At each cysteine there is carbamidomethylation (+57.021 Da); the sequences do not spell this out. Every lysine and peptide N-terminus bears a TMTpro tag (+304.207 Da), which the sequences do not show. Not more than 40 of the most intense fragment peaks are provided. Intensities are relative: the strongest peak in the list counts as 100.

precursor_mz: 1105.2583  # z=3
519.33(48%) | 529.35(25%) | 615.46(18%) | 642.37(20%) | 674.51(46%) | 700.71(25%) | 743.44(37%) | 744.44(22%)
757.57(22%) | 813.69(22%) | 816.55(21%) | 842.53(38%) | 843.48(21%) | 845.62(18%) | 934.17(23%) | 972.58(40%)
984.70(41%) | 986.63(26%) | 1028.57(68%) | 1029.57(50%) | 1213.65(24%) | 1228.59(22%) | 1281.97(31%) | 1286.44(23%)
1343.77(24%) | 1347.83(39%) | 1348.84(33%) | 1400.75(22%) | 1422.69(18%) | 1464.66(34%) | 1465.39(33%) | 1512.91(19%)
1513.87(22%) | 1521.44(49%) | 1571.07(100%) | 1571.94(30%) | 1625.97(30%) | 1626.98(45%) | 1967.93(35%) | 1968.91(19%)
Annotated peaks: 519.33: b2; 615.46: y5; 700.71: y13++ or b11++; 743.44: y6; 744.44: y6 isotope; 813.69: b13++; 816.55: b5; 842.53: y7; 843.48: y7 isotope; 972.58: b7; 986.63: y18++; 1028.57: y9; 1029.57: y9 isotope; 1213.65: b9; 1228.59: y11; 1286.44: b22++; 1343.77: y12; 1400.75: y13; 1464.66: b25++; 1512.91: b12; 1513.87: b12 isotope; 1625.97: b13
Rank 1: DVPSLGVLQEGLLCQGDSLGEVQDLLVR [99%]
Elemental formula: C137[13C]7H242N36[15N]2O48S
Mass error: -0.9 ppm
Cleavages seen: 15 of 27
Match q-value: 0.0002
Precursor neutral mass: 3312.753 Da
Order not shown by the fragments: D1-V2, P3-L5, G6-V7, L8-Q9, G11-L12, C14-Q15, S18-L19, G20-E21, D24-L25, L26-R28

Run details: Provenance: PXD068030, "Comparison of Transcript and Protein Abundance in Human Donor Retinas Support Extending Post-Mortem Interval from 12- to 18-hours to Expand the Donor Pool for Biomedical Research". Sample: Homo sapiens. Peptides were generated by digestion with trypsin. Fragmentation: CID; instrument: Orbitrap Eclipse. Fragments were measured at unit resolution, so match them within 0.5 m/z.